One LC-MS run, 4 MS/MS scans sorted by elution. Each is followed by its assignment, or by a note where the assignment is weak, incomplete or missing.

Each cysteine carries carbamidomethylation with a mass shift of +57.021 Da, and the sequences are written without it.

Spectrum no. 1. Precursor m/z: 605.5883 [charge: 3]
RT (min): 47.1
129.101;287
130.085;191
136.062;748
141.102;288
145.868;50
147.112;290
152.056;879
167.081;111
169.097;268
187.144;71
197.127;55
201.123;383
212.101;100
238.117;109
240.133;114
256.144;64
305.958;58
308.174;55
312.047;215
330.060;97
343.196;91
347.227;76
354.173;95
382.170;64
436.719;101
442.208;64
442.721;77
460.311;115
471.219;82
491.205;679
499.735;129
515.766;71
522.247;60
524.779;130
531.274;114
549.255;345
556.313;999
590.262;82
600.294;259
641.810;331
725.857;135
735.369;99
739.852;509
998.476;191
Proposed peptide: APS[+79.9663]VANVGS[+79.9663]HCDLSLK (0.99)
Monoisotopic mass: 1813.7471 Da
Precursor error: -2.2 ppm
Explained intensity: 27%
Observed mass: 1813.743 Da
Residues the ladder does not order: A1-P2, S3-S9, C11-D12, S14-L15
Assigned peaks:
| m/z | ion |
|---|---|
| 641.810 | y12-H3PO4++ |
| 147.112 | y1 |
| 141.102 | a2 |
| 129.101 | y1-H2O |
| 169.097 | b2 |
| 130.085 | y1-NH3 |
| 998.476 | y9-H3PO4 |
| 499.735 | y9-H3PO4++ |
| 460.311 | y4 |
| 238.117 | b3-H3PO4 |
| 436.719 | y7++ |
| 735.369 | y6 |
| 347.227 | y3 |

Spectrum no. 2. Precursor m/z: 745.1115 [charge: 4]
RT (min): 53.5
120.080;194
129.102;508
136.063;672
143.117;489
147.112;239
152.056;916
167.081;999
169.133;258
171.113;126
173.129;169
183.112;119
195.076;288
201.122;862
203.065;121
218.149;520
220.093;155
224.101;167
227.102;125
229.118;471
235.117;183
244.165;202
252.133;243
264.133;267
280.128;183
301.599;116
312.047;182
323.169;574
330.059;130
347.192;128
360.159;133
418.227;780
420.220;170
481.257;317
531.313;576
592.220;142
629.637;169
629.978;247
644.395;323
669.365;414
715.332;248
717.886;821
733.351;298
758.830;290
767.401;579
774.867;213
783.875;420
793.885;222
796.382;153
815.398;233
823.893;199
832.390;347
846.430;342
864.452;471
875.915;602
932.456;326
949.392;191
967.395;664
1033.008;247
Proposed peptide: GLPVGS[+79.9663]PPESIISPHHTSEDSELIAEAK (0.75) or GLPVGSPPES[+79.9663]IISPHHTSEDSELIAEAK (0.15)
Observed mass: 2976.417 Da
Assigned peaks for the first candidate:
| m/z | ion |
|---|---|
| 201.122 | y2-NH3 |
| 418.227 | y4 |
| 875.915 | y16++ |
| 531.313 | y5 |
| 218.149 | y2 |
| 129.102 | y1-H2O |
| 143.117 | a2 |
| 783.875 | y14++ |
| 832.390 | y15++ |
| 932.456 | y17++ |
| 644.395 | y6 |
| 715.332 | y13++ |
| 147.112 | y1 |
| 774.867 | b15++ |
| 823.893 | y15-NH3++ |
| 796.382 | y22+++ |
| 347.192 | y3 |
| 171.113 | b2 |

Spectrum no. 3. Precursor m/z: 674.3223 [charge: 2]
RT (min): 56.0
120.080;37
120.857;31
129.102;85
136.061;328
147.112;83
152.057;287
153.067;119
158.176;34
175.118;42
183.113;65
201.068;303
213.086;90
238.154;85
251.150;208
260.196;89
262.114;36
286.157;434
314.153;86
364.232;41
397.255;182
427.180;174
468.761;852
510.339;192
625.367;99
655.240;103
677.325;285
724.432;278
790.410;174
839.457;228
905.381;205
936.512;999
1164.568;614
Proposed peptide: IS[+79.9663]MPDVDLHLK (0.99)
Monoisotopic mass: 1346.6305 Da
Precursor error: -0.4 ppm
Explained intensity: 59%
Observed mass: 1346.630 Da
Residues the ladder does not order: I1-M3
Assigned peaks:
| m/z | ion |
|---|---|
| 936.512 | y8 |
| 468.761 | y8++ |
| 677.325 | internal-PDVDLH |
| 724.432 | y6 |
| 839.457 | y7 |
| 251.150 | internal-LH |
| 510.339 | y4 |
| 397.255 | y3 |
| 427.180 | internal-PDVD |
| 625.367 | y5 |
| 213.086 | internal-PD |
| 260.196 | y2 |
| 314.153 | b3-H3PO4 |
| 129.102 | y1-H2O |
| 147.112 | y1 |
| 183.113 | b2-H3PO4 |
| 364.232 | internal-LHL |

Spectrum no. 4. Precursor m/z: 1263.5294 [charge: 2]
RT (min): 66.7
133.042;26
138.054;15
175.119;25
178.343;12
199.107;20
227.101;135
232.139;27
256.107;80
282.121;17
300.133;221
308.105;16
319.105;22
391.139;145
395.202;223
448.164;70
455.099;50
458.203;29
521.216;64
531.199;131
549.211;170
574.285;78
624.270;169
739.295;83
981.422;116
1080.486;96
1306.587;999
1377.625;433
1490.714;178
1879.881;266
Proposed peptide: T[+79.9663]FCGTPEYLAPEVLEDNDYGR (0.80) or TFCGT[+79.9663]PEYLAPEVLEDNDYGR (0.15)
Observed mass: 2525.044 Da
Assigned peaks for the first candidate:
| m/z | ion |
|---|---|
| 1306.587 | y11 |
| 1377.625 | y12 |
| 1879.881 | y16 |
| 395.202 | y3 |
| 1490.714 | y13 |
| 549.211 | b5-H3PO4 |
| 624.270 | y5 |
| 391.139 | b3-H3PO4 |
| 227.101 | internal-PE |
| 981.422 | y8 |
| 1080.486 | y9 |
| 739.295 | y6 |
| 574.285 | internal-PEYLA |
| 448.164 | b4-H3PO4 |
| 232.139 | y2 |
| 133.042 | immonium C(cam) |
| 175.119 | y1 |
| 319.105 | internal-CGT |
| 199.107 | internal-TP |
| 308.105 | internal-FC |

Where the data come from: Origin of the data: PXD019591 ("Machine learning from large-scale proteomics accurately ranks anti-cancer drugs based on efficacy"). Origin (species): Homo sapiens. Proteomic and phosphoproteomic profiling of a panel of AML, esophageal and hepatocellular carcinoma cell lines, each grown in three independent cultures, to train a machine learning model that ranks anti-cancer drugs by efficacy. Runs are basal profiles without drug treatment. The sample was digested using trypsin. Measured on Q Exactive Plus.